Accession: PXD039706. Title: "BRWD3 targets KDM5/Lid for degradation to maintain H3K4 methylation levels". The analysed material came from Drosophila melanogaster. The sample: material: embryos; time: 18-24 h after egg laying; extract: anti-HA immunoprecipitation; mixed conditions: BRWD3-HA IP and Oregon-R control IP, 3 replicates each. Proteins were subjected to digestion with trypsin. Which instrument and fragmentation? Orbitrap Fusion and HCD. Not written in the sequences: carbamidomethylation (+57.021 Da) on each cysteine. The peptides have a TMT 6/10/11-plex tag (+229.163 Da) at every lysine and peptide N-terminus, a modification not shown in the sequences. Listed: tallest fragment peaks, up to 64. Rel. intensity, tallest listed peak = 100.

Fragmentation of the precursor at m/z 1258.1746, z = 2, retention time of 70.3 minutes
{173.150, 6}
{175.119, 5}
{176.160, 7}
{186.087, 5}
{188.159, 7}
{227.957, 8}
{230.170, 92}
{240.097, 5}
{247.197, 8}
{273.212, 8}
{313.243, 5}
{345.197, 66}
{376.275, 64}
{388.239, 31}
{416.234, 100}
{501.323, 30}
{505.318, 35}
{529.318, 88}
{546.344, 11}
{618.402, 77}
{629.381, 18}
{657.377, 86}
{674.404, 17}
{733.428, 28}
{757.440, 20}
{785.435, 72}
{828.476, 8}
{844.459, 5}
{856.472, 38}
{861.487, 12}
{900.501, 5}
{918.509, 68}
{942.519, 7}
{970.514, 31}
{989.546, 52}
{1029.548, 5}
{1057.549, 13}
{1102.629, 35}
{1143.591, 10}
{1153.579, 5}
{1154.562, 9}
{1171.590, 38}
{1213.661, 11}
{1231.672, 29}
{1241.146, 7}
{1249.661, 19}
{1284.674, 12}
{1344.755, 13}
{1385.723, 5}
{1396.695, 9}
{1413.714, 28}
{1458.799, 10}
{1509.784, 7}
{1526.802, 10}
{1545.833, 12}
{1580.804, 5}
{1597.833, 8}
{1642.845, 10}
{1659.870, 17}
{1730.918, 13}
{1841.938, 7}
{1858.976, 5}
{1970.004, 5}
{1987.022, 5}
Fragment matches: y1 +K at 376.275, y2 +E at 505.318, y3 +L at 618.402, y4 +D at 733.428, y5 +Q at 861.487, y6 +G at 918.509, y7 +A at 989.546, y8 +L at 1102.629, y9 +E at 1231.672, y10 +I at 1344.755, y11 +N at 1458.799, y12 +S at 1545.833, y13 +N at 1659.870, y14 +A at 1730.918, y15 +Q at 1858.976, y16 +Q at 1987.022, b1 +D at 345.197, b2 +A at 416.234, b3 +I at 529.318, b4 +Q at 657.377, b5 +Q at 785.435, b6 +A at 856.472, b7 +N at 970.514, b8 +S at 1057.549, b9 +N at 1171.590, b10 +I at 1284.674, b11 +E at 1413.714, b12 +L at 1526.802, b13 +A at 1597.833, y5-NH3 at 844.459, y6-H2O at 900.501, y9-H2O at 1213.661, y13-NH3 at 1642.845, y15-NH3 at 1841.938, y16-NH3 at 1970.004, b9-H2O at 1153.579, b9-NH3 at 1154.562, b11-NH3 at 1396.695, b12-NH3 at 1509.784, b13-NH3 at 1580.804, a2 at 388.239, a3 at 501.323, a4 at 629.381, a5 at 757.440, a6 at 828.476, a7 at 942.519, a8 at 1029.548, a9 at 1143.591, a11 at 1385.723, precursor-NH3 2+ at 1249.661, int. AN at 186.087, intact tag at 230.170
Call: DAIQQANSNIELAGQDLEK (0.99)
Mods: only the fixed ones
Molecular formula: C101[13C]8H181N27[15N]2O38
Theoretical neutral mass: 2514.3331 Da
Cleavages seen: 18 of 18
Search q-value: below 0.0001
Protein match: Laminin subunit beta-1 (LanB1, P11046)
Location: 1613-1631
Taxon: Drosophila melanogaster
Measured neutral mass: 2514.335 Da
Order not shown by the fragments: none